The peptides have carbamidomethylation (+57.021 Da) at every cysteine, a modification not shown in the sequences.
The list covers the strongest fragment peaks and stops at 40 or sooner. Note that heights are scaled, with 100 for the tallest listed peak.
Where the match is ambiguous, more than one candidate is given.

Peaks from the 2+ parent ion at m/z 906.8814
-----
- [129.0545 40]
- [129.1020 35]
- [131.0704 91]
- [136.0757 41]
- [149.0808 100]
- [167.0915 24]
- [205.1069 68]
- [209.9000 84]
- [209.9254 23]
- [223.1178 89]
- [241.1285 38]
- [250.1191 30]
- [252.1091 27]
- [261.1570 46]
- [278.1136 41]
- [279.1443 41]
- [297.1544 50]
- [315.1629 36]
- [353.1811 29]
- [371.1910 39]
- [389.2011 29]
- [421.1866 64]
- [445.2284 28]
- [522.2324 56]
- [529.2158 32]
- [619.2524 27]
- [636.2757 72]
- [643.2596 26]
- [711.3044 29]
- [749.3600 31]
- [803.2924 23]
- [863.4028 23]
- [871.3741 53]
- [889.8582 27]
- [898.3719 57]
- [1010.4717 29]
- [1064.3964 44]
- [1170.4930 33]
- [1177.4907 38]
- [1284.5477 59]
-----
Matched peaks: 261.1570 y2 +NK; 421.1866 y3 +C; 522.2324 y4 +T; 636.2757 y5 +N; 749.3600 y6 +I; 863.4028 y7 +N; 1010.4717 y8 +F; 1170.4930 y9 +C; 1284.5477 y10 +N; 711.3044 y11^2+ +H; 278.1136 b2 +NY; 529.2158 b4 +NH; 643.2596 b5 +N; 803.2924 b6 +C; 1064.3964 b8 +FN; 1177.4907 b9 +I; 129.1020 y1-H2O; 619.2524 y5-NH3; 250.1191 a2; 898.3719 precursor-NH3^2+; 252.1091 int NH; 136.0757 imm Y
Sequences that fit: {"NYNHNCFNINTCNK": 0.99}
Chemical formula: C74H109N25O25S2 | Share of listed intensity explained: 49% | Cleavages seen: 11 of 13 | Observed mass: 1811.748 Da | Residues the ladder does not order: N1-Y2, N13-K14

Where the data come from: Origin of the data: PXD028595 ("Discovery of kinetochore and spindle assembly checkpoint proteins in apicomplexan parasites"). This one is from Plasmodium berghei anka. The study seeks kinetochore and spindle assembly checkpoint proteins in apicomplexan parasites, which lack most canonical kinetochore components. Tagged candidate proteins in Plasmodium berghei were immunoprecipitated and their interacting partners identified by LC-MS/MS, leading to nine new apicomplexan kinetochore proteins. Recorded for this sample: strain: ANKA; extract: immunoprecipitation (on-bead digest). Instrument = Q Exactive HF.